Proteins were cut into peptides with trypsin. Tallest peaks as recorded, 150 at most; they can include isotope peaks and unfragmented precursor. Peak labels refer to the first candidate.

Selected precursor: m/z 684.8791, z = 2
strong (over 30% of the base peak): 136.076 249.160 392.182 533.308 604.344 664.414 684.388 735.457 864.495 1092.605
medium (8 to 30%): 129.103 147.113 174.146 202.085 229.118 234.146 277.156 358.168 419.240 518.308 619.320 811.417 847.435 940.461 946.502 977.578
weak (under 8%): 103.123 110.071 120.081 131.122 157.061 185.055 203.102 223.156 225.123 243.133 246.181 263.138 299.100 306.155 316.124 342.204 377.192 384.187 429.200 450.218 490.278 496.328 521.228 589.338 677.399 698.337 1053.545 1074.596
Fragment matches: 110.071 = imm(H), 129.103 = y1-H2O, 136.076 = imm(Y), 147.113 = y1, 225.123 = internal LE-H2O, 229.118 = internal ID, 243.133 = internal LE, 246.181 = y2, 249.160 = a2, 277.156 = b2, 306.155 = internal PAH, 342.204 = internal IDL, 377.192 = internal APAH, 392.182 = b3, 419.240 = internal PAHI, 429.200 = internal DLEA, 496.328 = y4, 518.308 = internal PAHIV, 664.414 = y6, 735.457 = y7, 864.495 = y8, 977.578 = y9, 1074.596 = y10-H2O, 1092.605 = y10
Top candidate: YIDLEAPAHIVK (confidence 0.99)
PTMs: none | Chemical formula: C64H101N15O18 | Cleavages seen: 8 of 11 | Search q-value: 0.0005 | Neutral mass: 1367.744 Da | Order not fixed by the main ion series: Y1-I2, P7-A8, H9-I10